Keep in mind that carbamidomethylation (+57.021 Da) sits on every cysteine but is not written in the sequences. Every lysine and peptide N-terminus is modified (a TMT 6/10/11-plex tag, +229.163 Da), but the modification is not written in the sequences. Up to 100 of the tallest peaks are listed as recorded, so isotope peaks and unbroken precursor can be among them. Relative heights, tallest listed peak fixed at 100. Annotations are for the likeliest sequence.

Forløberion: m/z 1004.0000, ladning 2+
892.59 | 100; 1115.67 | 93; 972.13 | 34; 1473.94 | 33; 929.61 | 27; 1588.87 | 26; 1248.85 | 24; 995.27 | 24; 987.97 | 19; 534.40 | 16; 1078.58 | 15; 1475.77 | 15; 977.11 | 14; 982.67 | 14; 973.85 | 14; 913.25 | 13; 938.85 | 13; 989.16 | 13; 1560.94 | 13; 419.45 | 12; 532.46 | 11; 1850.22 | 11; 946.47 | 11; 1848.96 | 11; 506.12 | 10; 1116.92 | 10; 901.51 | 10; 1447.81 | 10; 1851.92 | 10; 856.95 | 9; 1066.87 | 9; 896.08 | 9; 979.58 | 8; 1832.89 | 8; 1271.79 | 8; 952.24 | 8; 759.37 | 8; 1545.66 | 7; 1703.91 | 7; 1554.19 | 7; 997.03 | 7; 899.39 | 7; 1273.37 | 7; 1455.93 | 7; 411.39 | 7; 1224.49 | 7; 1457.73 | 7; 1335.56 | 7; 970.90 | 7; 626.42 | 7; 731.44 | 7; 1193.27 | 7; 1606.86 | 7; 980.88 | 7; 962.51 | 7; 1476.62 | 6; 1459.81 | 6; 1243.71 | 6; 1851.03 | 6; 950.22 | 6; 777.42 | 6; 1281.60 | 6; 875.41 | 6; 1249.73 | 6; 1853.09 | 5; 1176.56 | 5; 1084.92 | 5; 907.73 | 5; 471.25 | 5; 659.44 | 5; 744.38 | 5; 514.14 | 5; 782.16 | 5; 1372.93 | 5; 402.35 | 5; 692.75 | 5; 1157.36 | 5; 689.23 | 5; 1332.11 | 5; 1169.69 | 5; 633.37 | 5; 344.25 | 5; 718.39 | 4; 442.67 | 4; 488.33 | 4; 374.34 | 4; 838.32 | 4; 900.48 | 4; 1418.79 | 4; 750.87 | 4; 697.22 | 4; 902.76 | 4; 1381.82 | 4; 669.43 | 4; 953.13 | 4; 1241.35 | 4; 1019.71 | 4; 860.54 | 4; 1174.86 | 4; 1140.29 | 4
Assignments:
374.34: b2
402.35: y3-NH3
419.45: y3
532.46: y4
534.40: b3
718.39: y5
731.44: a5
759.37: b5
892.59: y7
901.51: a7
929.61: b7
982.67: b8-H2O
995.27: precursor-H2O^2
1078.58: y9
1115.67: b9
1248.85: y11
1249.73: y11 isotope
1271.79: b11-H2O
1447.81: a12
1455.93: y13-H2O
1457.73: b12-H2O
1473.94: y13
1475.77: b12
1476.62: b12 isotope
1560.94: a13
1588.87: b13
1703.91: y15-NH3
1832.89: b15
Candidates:
  GSCPQGLADSSWIPFR | 99%
Calculated monoisotopic mass: 2005.9883 Da
Precursor error: -1.4 ppm
Matched intensity: 50%
Bonds covered: 9 of 15
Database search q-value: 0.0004
Protein's organism: Mus musculus
Precursor neutral mass: 2005.985 Da

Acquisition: Sample source (organism): Mus musculus. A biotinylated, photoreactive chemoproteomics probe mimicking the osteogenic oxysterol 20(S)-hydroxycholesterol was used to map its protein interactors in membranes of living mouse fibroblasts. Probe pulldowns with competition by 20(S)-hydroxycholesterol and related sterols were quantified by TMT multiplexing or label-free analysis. Sample conditions: strain: NIH3T3; material: cell lysate; extract: biotinylated 20(S)-hydroxycholesterol probe pulldown; method: TMT10plex labelling, real-time search. Proteins were digested with trypsin. MS2 fragmentation method: CID. Fragment tolerance: 0.5 m/z.